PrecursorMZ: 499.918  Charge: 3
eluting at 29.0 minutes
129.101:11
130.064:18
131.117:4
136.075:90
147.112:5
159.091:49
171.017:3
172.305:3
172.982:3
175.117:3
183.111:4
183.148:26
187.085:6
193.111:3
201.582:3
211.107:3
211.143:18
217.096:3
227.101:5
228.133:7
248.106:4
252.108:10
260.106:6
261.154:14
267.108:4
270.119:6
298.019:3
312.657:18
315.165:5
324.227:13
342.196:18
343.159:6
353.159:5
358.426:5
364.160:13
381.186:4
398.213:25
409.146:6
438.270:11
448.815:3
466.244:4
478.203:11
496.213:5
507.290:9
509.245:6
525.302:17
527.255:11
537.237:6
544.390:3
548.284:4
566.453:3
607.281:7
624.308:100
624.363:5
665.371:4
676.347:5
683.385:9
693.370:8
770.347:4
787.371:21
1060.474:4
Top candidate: PILNSWYPEHNK
Confidence: 99%
Mods: none | Chemical formula: C70H100N18O19 | Calculated monoisotopic mass: 1496.7412 Da | Matched intensity: 76% | Backbone bonds with an ion: 10 of 11 | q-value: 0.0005
Peak identities:
147.112  y1
261.154  y2
398.213  y3
527.255  y4
624.308  y5
312.657  y5++
787.371  y6
1060.474  y8
211.143  b2
324.227  b3
438.270  b4
525.302  b5
129.101  y1-H2O
381.186  y3-NH3
509.245  y4-H2O
607.281  y5-NH3
770.347  y6-NH3
507.290  b5-H2O
693.370  b6-H2O
183.148  a2
227.101  internal PE
228.133  internal LN
252.108  internal HN
267.108  internal EH
315.165  internal LNS
364.160  internal PEH
478.203  internal PEHN
136.075  Imm-Y
159.091  Imm-W

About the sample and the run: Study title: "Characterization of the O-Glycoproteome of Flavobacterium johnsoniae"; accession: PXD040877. Organism of origin: Flavobacterium johnsoniae UW101. Experimental condition: strain: UW101; material: soluble fraction; extract: SDS-PAGE gel bands, trypsin digest. Enzymatic digestion was performed using trypsin. Recorded on Orbitrap Fusion Lumos.